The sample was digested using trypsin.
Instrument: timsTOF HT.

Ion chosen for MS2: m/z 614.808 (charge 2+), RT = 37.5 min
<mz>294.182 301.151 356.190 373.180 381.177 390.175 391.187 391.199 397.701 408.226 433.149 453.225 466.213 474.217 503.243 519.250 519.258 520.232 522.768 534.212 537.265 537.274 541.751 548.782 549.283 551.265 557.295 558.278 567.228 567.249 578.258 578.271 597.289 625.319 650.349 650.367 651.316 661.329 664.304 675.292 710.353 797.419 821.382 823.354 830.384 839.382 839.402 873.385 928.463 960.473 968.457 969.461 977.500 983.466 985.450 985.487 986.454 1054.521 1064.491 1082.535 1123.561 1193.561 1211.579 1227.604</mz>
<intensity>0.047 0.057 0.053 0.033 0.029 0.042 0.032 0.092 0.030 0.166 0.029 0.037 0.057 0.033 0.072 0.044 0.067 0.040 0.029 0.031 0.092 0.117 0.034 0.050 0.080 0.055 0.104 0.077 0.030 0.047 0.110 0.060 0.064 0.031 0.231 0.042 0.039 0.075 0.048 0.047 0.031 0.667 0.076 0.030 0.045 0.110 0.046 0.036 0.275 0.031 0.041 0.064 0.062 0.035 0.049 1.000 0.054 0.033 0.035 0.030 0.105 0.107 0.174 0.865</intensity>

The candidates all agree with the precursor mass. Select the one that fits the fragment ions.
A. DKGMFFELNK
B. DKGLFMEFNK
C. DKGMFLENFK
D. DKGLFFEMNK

C, namely DKGMFLENFK.

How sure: almost certain, 99%
Fragment annotation: y2 at 294.182; b3 at 301.151; y3-NH3 at 391.199; y3 at 408.226; y4-H2O at 519.258; y4-NH3 at 520.232; y4 at 537.265; b9(2+) at 541.751; y9-NH3(2+) at 548.782; y9(2+) at 557.295; y5 at 650.349; y6 at 797.419; b7 at 821.382; y7 at 928.463; y8-NH3 at 968.457; y8 at 985.487; b9-H2O at 1064.491